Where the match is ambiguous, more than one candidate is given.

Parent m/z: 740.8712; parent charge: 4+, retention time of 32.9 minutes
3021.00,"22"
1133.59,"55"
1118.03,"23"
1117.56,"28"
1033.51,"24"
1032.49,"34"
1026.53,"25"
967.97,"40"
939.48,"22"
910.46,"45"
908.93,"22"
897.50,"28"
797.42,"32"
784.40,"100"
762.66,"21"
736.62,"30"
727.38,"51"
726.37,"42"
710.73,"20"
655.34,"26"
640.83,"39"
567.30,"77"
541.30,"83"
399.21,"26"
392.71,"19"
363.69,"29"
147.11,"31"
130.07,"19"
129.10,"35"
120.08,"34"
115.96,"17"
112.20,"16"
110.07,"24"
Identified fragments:
147.11  y1 +K
726.37  y6
363.69  y6^2+
797.42  y7 +A
399.21  y7^2+
910.46  y16^2+
967.97  y17^2+ +D
1032.49  y18^2+ +E
1117.56  y20^2+ +GL
541.30  b5
727.38  b6 +W
784.40  b7 +G
392.71  b7^2+
897.50  b8 +L
1026.53  b9 +E
908.93  b16^2+
1118.03  b20^2+
129.10  y1-H2O
130.07  y2-NH3^2+
736.62  parent-NH3^4+
110.07  imm. H
Proposed peptides:
- RIAAEWGLEDTDTKETYALAHELAEK, probability 0.90
Mods: none; Precursor mass error: -0.2 ppm; Intensity explained: 67%; Protein match: Carbon monoxide dehydrogenase (cooS, A0A4P9CC47); Organism: Eubacterium maltosivorans

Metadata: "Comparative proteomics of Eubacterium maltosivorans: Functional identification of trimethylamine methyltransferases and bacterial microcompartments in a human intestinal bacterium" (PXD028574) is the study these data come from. The sample analysed here came from Eubacterium maltosivorans. Eubacterium maltosivorans, a human gut bacterium, was grown on different quaternary amines (carnitine, choline, betaine) and a further condition to identify proteins such as trimethylamine methyltransferases and bacterial microcompartment proteins involved in their degradation. Each condition was done in two biological replicates and analysed by shotgun proteomics. Sample conditions: material: cells; medium: basal medium with 2.5 g/L peptone and 2.5 g/L yeast extract; treatment: carnitine; dose: 20 mM; time: late exponential phase. Proteins were subjected to digestion with trypsin. Data were collected with HCD fragmentation on Orbitrap Exploris 480.